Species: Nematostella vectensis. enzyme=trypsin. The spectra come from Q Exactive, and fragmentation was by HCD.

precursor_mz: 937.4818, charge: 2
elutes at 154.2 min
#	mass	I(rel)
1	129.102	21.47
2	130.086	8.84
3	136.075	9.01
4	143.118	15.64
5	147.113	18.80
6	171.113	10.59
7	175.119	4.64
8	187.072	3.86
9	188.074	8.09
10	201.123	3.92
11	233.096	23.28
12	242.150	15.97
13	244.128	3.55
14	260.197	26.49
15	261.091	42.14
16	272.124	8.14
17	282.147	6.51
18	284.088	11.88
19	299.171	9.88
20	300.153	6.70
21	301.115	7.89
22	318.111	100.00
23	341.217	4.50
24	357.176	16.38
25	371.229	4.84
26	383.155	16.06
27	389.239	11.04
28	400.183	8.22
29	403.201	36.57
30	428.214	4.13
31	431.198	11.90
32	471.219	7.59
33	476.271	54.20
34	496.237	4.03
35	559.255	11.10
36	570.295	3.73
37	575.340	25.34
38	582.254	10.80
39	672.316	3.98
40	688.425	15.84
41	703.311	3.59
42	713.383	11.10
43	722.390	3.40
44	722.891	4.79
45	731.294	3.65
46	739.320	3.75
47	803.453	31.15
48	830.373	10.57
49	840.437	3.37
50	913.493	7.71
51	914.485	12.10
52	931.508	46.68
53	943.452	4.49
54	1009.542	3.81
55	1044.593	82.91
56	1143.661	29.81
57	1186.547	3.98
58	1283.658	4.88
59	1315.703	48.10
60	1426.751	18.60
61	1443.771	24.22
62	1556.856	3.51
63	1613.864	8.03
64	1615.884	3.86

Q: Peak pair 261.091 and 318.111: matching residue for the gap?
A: Measured gap 57.020 versus residue mass 57.021: a match to glycine (G).

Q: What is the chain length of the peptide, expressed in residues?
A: The peptide has 16 residues.

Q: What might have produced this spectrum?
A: MEGLQD[Carbamidomethyl]VIQDIVSEIK, good

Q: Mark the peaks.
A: y1-18 129.102, y1-17 130.086, int(GL-28) 143.118, y1 147.113, int(GL) 171.113, int(EG) 187.072, a2 233.096, int(LQ) 242.150, int(D[Carbamidomethyl]V-28) 244.128, y2 260.197, b2 261.091, int(D[Carbamidomethyl]V) 272.124, int(EGL-18) 282.147, int(GLQ) 299.171, int(EGL) 300.153, int(QD[Carbamidomethyl]) 301.115, b3 318.111, int(VIQ) 341.217, int(IQD) 357.176, y3-18 371.229, y3 389.239, int(QD[Carbamidomethyl]V) 400.183, a4 403.201, int(EGLQ) 428.214, b4 431.198, int(GLQD[Carbamidomethyl]) 471.219, y4 476.271, b5 559.255, y5 575.340, y6 688.425, y12-18^2 713.383, y12^2 722.390, y12^2+i 722.891, y7 803.453, b7 830.373, y8-18 913.493, y8-17 914.485, y8 931.508, b8 943.452, y9 1044.593, y10 1143.661, b10 1186.547, y11 1315.703, y12-17 1426.751, y12 1443.771, y13 1556.856, y14 1613.864

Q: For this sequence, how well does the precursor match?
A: The calculated value is m/z 937.4824, and the resulting error is -0.7 ppm.